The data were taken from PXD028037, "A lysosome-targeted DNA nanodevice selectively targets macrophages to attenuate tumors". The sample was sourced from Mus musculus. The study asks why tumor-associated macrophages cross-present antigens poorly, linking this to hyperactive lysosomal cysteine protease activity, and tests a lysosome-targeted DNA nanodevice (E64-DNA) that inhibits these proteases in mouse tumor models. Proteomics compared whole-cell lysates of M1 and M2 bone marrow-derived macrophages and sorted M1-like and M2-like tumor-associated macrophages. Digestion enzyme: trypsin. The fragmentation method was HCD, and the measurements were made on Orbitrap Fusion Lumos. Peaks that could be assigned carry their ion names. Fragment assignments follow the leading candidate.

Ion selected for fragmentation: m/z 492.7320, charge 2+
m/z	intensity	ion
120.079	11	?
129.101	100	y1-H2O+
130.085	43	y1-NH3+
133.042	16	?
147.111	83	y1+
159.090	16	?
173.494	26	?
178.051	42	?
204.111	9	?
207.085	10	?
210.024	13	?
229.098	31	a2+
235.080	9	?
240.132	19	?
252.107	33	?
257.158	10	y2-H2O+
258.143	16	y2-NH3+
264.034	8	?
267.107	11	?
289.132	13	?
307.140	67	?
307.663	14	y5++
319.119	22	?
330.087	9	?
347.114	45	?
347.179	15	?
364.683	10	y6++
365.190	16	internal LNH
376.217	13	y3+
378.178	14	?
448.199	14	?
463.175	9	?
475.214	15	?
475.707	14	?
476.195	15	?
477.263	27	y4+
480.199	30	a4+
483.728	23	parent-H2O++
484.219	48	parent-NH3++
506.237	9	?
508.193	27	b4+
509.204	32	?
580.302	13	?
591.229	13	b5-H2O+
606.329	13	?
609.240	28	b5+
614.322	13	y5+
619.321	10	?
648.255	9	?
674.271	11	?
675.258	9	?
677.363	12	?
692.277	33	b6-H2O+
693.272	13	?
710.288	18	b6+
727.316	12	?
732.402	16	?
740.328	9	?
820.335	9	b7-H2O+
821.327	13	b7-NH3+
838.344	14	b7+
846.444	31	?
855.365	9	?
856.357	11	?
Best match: C(+39.99)LNHTTQK, fair
Precursor neutral mass: 983.449 Da